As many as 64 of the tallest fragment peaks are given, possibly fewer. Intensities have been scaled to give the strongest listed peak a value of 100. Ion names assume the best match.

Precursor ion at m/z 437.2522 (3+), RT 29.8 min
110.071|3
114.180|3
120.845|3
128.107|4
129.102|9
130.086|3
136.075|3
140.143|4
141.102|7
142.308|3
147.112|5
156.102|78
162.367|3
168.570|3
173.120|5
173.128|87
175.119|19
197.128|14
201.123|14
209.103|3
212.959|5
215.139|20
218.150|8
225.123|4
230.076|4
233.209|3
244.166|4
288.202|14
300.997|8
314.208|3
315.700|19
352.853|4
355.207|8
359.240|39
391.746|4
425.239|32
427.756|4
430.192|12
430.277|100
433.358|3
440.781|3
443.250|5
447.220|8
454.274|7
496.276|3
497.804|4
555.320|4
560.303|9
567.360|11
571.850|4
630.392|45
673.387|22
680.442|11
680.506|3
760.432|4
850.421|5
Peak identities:
| m/z | ion |
|---|---|
| 147.112 | y1 +K |
| 218.150 | y2 +A |
| 355.207 | y3 +H |
| 454.274 | y4 +V |
| 567.360 | y5 +L |
| 680.442 | y6 +L |
| 440.781 | y7++ +K[+72.0211] |
| 497.804 | y8++ +N |
| 555.320 | y9++ +D |
| 201.123 | b2 +TV |
| 430.192 | b4 +DN |
| 129.102 | y1-H2O |
| 130.086 | y1-NH3 |
| 173.128 | a2 |
| 110.071 | immonium H |
Candidate peptides:
1. TVDNK[+72.0211]LLVHAK [90%]
Mods: lactylation on K5
Formula: C58H100N16O18
Mass error: -4.1 ppm
Bond coverage: 9 of 10
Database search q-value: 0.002
Measured neutral mass: 1308.735 Da
Order not shown by the fragments: T1-V2

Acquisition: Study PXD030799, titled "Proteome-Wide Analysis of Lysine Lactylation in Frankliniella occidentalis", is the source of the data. Sample species: Frankliniella sp. BIOUG14947-G11. Recorded for this sample: material: whole insect; extract: anti-lactyllysine immunoaffinity enrichment. Digestion was done with trypsin. How were the spectra acquired? On Q Exactive HF, using HCD.